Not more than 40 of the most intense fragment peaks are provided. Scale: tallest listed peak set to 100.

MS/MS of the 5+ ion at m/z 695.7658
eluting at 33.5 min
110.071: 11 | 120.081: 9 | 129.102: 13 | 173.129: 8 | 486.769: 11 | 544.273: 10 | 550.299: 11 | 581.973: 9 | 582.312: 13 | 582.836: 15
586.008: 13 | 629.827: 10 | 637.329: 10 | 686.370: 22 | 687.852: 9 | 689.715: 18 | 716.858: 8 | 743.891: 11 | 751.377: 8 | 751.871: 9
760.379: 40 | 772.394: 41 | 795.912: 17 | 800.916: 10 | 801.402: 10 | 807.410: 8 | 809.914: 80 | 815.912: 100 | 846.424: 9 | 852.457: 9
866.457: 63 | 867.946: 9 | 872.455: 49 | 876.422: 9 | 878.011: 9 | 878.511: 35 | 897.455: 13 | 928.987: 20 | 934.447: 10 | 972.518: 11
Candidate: HGLEISPSSVRPGDSVLLSGDLGRHGMTIMSLR
P(correct): 90%
PTMs: none
Elemental formula: C147H248N46O47S2
Calculated monoisotopic mass: 3473.7871 Da
Mass error: +1.6 ppm
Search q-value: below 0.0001
Neutral mass: 3473.793 Da
Order not fixed by the main ion series: H1-I5, P7-R11, P12-D14, G23-R33
Annotated peaks: 110.071 is imm(H) | 544.273 is y15^3+ | 550.299 is b5 | 581.973 is y16^3+ | 582.312 is b11^2+ | 629.827 is y11^2+ | 637.329 is b6 | 686.370 is y12^2+ | 716.858 is b14^2+ | 743.891 is y13^2+ | 751.377 is b15-H2O^2+ | 751.871 is b15-NH3^2+ | 760.379 is b15^2+ | 772.394 is y14^2+ | 800.916 is b16-H2O^2+ | 801.402 is b16-NH3^2+ | 807.410 is y15-NH3^2+ | 809.914 is b16^2+ | 815.912 is y15^2+ | 866.457 is b17^2+ | 872.455 is y16^2+ | 928.987 is y17^2+

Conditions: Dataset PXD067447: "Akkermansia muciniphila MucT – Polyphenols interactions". The biological source of the sample is Akkermansia muciniphila ATCC BAA-835. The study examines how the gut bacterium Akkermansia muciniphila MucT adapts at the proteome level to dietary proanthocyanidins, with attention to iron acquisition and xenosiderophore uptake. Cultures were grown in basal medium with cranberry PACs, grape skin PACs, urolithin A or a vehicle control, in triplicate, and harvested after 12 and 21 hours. Sample details: strain: MucT (ATCC BAA-835); material: cells; medium: basal medium; treatment: vehicle control; time: 12 h. The proteins were cleaved with trypsin. Spectra were recorded on Orbitrap Exploris 480 using HCD fragmentation.